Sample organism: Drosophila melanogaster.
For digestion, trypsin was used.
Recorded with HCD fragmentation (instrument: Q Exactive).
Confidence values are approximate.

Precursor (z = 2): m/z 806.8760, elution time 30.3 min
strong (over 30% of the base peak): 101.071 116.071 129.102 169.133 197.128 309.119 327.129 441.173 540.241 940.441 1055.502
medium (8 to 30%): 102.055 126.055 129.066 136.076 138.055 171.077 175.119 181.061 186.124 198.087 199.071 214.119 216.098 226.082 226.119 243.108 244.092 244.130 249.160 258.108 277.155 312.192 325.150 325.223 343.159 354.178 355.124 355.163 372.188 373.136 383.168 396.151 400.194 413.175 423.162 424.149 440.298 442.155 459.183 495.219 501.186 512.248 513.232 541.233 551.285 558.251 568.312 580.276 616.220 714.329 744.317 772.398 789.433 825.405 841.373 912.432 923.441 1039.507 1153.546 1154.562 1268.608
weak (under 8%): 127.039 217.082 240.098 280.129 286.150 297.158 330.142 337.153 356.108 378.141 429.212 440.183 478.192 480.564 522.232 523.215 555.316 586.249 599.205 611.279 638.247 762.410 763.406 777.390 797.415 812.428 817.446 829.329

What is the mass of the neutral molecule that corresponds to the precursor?
In daltons, 1611.737, from (m/z − 1.00728) × 2.

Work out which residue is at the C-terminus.
Proline, P.

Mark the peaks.
116.071 = y1; 312.192 = y3; 555.316 = y5; 1055.502 = y9; 1154.562 = y10; 1268.608 = y11; 217.082 = b2; 459.183 = b4; 558.251 = b5; 197.128 = y2-H2O; 923.441 = y8-NH3; 199.071 = b2-H2O; 327.129 = b3-H2O; 441.173 = b4-H2O; 442.155 = b4-NH3; 540.241 = b5-H2O; 102.055 = a1; 325.223 = int(KPV); 330.142 = int(SQN); 343.159 = int(VDQ); 355.124 = int(DQE-H2O); 372.188 = int(QDK); 373.136 = int(DQE); 429.212 = int(SQNV); 101.071 = immonium Q

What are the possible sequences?
#1 ESQNVDQEQDKPVP - high, 99%

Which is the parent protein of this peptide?
LD38910p (Dmel\CG8441, Q7K1V1), residues 240 to 253.

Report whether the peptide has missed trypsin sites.
No, none.